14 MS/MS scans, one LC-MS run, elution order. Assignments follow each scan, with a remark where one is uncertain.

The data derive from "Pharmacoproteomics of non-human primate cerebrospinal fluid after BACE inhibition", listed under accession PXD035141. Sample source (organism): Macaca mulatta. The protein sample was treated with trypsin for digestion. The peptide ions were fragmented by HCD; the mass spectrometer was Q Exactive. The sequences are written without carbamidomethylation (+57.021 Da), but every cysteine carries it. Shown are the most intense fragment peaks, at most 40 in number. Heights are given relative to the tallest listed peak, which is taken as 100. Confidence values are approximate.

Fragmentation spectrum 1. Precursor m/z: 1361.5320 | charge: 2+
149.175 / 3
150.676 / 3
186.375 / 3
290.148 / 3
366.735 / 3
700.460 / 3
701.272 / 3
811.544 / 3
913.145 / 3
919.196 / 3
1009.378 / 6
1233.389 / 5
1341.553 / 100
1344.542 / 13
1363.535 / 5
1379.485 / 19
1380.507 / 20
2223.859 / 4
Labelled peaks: -
Likeliest peptide: no peptide assigned
Neutral mass: 2721.049 Da

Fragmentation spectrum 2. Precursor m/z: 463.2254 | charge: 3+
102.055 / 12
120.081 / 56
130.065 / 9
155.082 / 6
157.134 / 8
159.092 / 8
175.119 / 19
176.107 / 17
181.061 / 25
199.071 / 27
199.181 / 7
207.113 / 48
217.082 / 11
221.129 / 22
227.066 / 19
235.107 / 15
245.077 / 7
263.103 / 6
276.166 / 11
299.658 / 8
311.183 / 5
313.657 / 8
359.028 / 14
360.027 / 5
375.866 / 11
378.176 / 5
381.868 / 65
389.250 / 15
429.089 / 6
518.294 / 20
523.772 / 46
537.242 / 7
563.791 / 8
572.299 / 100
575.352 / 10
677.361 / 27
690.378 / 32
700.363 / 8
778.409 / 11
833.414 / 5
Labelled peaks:
102.06,a1
159.09,immonium W
175.12,y1
217.08,a2
227.07,b2-H2O
245.08,b2
276.17,y2
311.18,internal PGR
381.87,y9(3+)
389.25,y3
518.29,y4
523.77,y8(2+)
537.24,b5-H2O
563.79,y9-NH3(2+)
572.30,y9(2+)
833.41,y6
Likeliest peptide: EDPGRWEELTR (99%)
Theoretical neutral mass: 1386.6528 Da; Bonds covered: 7 of 10; Neutral mass: 1386.654 Da; Order taken from the database: E1-D2, G4-R5, W6-E7

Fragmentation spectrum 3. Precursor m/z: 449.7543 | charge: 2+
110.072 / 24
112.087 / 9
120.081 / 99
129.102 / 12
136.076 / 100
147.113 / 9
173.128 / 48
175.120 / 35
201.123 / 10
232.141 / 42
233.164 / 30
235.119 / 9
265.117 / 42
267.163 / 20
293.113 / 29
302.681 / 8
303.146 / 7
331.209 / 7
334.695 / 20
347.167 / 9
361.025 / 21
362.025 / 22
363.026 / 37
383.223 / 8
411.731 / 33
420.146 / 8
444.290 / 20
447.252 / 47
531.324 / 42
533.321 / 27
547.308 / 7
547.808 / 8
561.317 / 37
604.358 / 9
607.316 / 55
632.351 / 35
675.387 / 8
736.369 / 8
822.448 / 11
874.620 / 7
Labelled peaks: -
Likeliest peptide: none found
Neutral mass: 897.494 Da

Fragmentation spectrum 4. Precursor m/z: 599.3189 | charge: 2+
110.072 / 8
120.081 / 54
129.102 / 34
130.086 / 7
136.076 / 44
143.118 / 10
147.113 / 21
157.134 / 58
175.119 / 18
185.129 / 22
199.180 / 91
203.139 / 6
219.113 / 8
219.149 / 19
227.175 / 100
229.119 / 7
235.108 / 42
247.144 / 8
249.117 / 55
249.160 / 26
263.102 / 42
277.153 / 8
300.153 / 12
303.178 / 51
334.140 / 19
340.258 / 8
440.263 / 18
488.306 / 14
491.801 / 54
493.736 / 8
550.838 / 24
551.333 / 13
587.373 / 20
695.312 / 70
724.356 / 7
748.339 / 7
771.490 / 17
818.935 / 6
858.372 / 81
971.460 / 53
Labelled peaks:
136.08,immonium Y
175.12,y1
199.18,a2
227.18,b2
249.16,internal IY-CO
277.15,internal IY
303.18,y2
340.26,b3
695.31,y5
858.37,y6
971.46,y7
Likeliest peptide: LLIYYNDQR (99%)
Theoretical neutral mass: 1196.6190 Da; Bonds covered: 5 of 8; Neutral mass: 1196.623 Da; Order taken from the database: Y5-D7

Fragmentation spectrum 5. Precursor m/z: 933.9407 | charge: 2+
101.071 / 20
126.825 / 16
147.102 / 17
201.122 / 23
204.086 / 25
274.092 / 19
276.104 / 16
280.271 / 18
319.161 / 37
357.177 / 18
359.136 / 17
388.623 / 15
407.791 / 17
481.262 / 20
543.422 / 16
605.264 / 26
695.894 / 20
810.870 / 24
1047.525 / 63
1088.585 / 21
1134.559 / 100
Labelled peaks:
101.07,immonium Q
201.12,a2
319.16,y3
357.18,b3
605.26,b5
810.87,y16-H2O(2+)
1047.53,y11
1134.56,y12
Likeliest peptide: DIQM(+15.99)TQSPSSLSASVGDK (90%)
Theoretical neutral mass: 1865.8677 Da; Bonds covered: 5 of 17; Neutral mass: 1865.867 Da; Order taken from the database: D1-Q3, M4-T5, P8-V15, G16-K18

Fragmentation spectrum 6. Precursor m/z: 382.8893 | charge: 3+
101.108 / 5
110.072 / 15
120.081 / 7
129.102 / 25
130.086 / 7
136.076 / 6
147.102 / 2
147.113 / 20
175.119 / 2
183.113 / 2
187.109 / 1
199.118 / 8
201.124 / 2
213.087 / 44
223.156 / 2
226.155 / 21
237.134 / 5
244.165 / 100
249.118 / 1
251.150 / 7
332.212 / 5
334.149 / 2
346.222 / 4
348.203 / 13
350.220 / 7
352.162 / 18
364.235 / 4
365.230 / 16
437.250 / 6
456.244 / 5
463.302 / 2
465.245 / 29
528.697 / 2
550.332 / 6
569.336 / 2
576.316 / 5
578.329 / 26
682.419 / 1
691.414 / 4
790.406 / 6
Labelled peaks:
101.11,immonium K
110.07,immonium H
129.10,y1-H2O
130.09,y1-NH3
147.11,y1
201.12,a2
213.09,internal PD
223.16,internal HL-CO
226.16,y2-H2O
237.13,internal VH
244.17,y2
251.15,internal HL
350.22,internal VHL
352.16,internal DVH
364.24,internal HLL
437.25,a4
456.24,y4
463.30,internal VHLL
465.25,b4
550.33,a5
578.33,b5
682.42,y6
691.41,b6
Likeliest peptide: IDVHLLPDPK (99%)
Theoretical neutral mass: 1145.6445 Da; Bonds covered: 5 of 9; Neutral mass: 1145.646 Da; Order taken from the database: I1-H4, P7-D8

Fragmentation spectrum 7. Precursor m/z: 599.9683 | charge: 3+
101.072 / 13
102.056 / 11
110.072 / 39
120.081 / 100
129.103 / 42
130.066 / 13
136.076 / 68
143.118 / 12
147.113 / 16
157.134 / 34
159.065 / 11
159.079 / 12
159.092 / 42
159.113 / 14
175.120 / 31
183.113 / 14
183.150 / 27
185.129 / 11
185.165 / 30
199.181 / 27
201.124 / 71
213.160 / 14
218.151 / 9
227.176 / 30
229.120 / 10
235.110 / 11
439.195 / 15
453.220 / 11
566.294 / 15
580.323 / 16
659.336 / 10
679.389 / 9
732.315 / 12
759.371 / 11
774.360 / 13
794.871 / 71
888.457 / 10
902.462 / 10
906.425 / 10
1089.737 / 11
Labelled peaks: -
Likeliest peptide: unknown
Neutral mass: 1796.883 Da

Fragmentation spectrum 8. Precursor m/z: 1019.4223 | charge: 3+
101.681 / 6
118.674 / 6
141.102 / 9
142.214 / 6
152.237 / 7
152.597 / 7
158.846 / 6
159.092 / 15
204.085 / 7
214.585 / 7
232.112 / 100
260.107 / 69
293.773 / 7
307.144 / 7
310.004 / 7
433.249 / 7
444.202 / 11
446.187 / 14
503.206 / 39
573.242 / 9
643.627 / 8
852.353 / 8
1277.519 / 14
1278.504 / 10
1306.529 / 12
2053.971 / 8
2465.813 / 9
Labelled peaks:
159.09,immonium W
232.11,a2
260.11,b2
307.14,y2
444.20,y3
446.19,b3
503.21,b4
573.24,y4
1277.52,y21(2+)
Likeliest peptide: CVWGPSYWCQNTETAAQCNAVEHCK (90%)
Theoretical neutral mass: 3055.2470 Da; Bonds covered: 6 of 24; Neutral mass: 3055.245 Da; Order taken from the database: C1-V2, P5-V21, C24-K25

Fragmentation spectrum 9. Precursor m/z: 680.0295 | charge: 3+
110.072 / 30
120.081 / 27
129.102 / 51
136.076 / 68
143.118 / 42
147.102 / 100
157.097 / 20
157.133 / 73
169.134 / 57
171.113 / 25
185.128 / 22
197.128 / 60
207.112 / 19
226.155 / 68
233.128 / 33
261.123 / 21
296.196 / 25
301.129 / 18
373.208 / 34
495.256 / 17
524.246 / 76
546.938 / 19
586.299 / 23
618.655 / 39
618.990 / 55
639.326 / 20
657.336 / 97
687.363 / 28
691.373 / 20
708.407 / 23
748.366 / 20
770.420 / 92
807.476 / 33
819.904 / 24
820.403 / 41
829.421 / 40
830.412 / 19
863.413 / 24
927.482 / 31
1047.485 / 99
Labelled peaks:
129.10,y1-H2O
157.13,a2
185.13,b2
296.20,internal PVV
524.25,y9(2+)
618.66,y17(3+)
618.99,y17(3+) isotope
748.37,y6
820.40,y15-H2O(2+)
829.42,y15(2+)
863.41,y7
927.48,y17(2+)
1047.49,y9
Likeliest peptide: AIPVVQGLNVPSDWDSRGK (90%)
Theoretical neutral mass: 2037.0643 Da; Bonds covered: 5 of 18; Protein: Osteopontin isoform a (SPP1, F7F5M6); Species: Macaca mulatta; Neutral mass: 2037.067 Da; Order taken from the database: A1-I2, P3-V4, V5-V10, P11-S12, W14-K19

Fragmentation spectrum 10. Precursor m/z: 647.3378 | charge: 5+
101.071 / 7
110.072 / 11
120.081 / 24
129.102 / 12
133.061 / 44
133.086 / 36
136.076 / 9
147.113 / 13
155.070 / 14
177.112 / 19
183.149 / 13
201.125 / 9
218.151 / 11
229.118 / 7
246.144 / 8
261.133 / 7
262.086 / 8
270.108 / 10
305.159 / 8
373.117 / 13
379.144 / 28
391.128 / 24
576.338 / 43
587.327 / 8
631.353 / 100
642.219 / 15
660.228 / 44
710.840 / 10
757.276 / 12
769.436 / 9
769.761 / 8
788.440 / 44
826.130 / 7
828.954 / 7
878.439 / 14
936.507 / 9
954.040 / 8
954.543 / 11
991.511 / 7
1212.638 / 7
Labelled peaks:
110.07,immonium H
129.10,y1-H2O
136.08,immonium Y
147.11,y1
201.13,y2-NH3
218.15,y2
262.09,b2
270.11,internal PGD
373.12,b3-H2O
391.13,b3
576.34,y10(2+)
642.22,b6-H2O
660.23,b6
757.28,b7
769.44,y21(3+)
788.44,y22(3+)
826.13,y23(3+)
828.95,y14(2+)
954.04,y16(2+)
954.54,y16(2+) isotope
Likeliest peptide: CTEPGDPLGGSAAIHLYVKDPARPWNVLAK (90%)
Theoretical neutral mass: 3231.6499 Da; Bonds covered: 11 of 29; Neutral mass: 3231.653 Da; Order taken from the database: C1-T2, P4-D6, G10-I14, H15-L16, Y17-D20, P21-L28

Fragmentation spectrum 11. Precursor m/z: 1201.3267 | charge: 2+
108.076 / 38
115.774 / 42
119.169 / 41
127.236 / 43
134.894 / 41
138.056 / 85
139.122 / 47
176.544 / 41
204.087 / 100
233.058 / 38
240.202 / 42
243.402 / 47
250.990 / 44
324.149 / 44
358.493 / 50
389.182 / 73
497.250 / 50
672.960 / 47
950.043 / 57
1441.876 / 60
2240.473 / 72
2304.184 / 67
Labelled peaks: -
Likeliest peptide: not identified
Neutral mass: 2400.639 Da

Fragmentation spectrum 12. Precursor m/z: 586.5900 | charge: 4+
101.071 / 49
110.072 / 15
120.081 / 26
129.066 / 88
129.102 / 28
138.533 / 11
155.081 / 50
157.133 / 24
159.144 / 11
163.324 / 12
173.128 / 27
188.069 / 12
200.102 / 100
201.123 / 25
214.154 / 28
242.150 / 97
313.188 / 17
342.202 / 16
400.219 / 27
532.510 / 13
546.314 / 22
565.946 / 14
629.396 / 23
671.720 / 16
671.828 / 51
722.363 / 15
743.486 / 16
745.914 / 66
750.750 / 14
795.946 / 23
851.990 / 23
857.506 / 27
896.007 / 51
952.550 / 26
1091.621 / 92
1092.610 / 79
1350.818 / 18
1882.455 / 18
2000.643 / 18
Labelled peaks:
101.07,a2
110.07,immonium H
129.07,b2
173.13,internal LS-CO
200.10,b3
201.12,internal LS
214.15,internal LQ-CO
242.15,internal LQ
313.19,b4
342.20,internal LDI
400.22,internal VGDK
546.31,y9(2+)
629.40,y5
745.91,y13(2+)
851.99,y15(2+)
857.51,y7
1091.62,y9
Likeliest peptide: AGALQLSLVGDKVPHDLDILLR (90%)
Theoretical neutral mass: 2342.3322 Da; Bonds covered: 8 of 21; Neutral mass: 2342.331 Da; Order taken from the database: A1-G2, Q5-S7, L8-V9, G10-V13, P14-H15, D16-L17, D18-R22

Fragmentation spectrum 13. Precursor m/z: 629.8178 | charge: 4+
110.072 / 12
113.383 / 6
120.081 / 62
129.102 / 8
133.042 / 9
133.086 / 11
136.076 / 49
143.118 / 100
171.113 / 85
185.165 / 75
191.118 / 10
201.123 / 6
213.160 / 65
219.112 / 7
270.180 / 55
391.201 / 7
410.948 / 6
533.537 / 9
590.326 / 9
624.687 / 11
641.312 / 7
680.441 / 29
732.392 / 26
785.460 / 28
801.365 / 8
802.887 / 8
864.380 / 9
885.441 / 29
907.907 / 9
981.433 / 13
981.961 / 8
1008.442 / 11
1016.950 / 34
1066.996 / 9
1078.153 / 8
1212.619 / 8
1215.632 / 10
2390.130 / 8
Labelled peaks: -
Likeliest peptide: none found
Neutral mass: 2515.242 Da

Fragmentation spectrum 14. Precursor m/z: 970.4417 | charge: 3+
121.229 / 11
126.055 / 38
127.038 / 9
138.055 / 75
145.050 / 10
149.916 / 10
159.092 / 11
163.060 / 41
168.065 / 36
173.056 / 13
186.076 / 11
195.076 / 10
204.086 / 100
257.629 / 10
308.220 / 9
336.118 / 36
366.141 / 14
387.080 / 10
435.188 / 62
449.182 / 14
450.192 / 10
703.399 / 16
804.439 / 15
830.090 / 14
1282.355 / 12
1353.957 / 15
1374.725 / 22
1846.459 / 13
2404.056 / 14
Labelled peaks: -
Likeliest peptide: unidentified
Neutral mass: 2908.303 Da